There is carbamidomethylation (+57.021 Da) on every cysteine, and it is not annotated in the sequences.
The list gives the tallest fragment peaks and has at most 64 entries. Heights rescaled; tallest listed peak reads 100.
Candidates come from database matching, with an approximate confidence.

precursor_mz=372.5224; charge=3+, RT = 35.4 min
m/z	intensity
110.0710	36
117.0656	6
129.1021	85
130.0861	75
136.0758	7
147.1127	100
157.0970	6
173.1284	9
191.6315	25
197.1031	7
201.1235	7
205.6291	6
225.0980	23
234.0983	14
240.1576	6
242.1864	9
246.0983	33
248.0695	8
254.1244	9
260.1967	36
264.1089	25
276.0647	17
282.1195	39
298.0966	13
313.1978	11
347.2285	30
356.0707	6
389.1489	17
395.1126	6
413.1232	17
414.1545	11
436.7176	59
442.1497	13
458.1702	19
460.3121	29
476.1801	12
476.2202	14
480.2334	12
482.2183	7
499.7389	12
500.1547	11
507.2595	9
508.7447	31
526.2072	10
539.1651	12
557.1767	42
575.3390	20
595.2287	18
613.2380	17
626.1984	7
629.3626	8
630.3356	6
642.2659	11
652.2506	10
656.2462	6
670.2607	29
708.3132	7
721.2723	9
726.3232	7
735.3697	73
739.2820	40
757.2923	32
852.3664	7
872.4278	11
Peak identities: y1 +K at 147.1127, y2 +L at 260.1967, y3 +S at 347.2285, y4 +L at 460.3121, y5 +D at 575.3390, y6 +C at 735.3697, y7 +H at 872.4278, y7++ at 436.7176, y8++ +S at 480.2334, y9++ +G at 508.7447, b2 +VG at 157.0970, b6 at 656.2462, y1-NH3 at 130.0861, y2-H2O at 242.1864, y9-H2O++ at 499.7389, b9-H2O++ at 476.2202, a2 at 129.1021, internal LS-CO at 173.1284, internal SH-CO at 197.1031, internal LS at 201.1235, internal SH at 225.0980, internal CD-CO at 248.0695, internal GSH-H2O at 264.1089, internal CD at 276.0647, internal GSH at 282.1195, internal HC at 298.0966, internal CDL at 389.1489, internal HCD at 413.1232, internal GSHC at 442.1497, internal CDLS at 476.1801, internal SHCD at 500.1547, internal HCDL at 526.2072, imm. H at 110.0710
Proposed sequence: VGSHCDLSLK [0.99]
PTMs: only the fixed ones
Monoisotopic mass: 1114.5441 Da
Share of listed intensity explained: 67%
Bond coverage: 9 of 9
Protein: Filamin-A (FLNA, P21333)
Organism: Homo sapiens
Stretches of unproven order: none

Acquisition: Material from Homo sapiens was analysed. Fragmentation: HCD.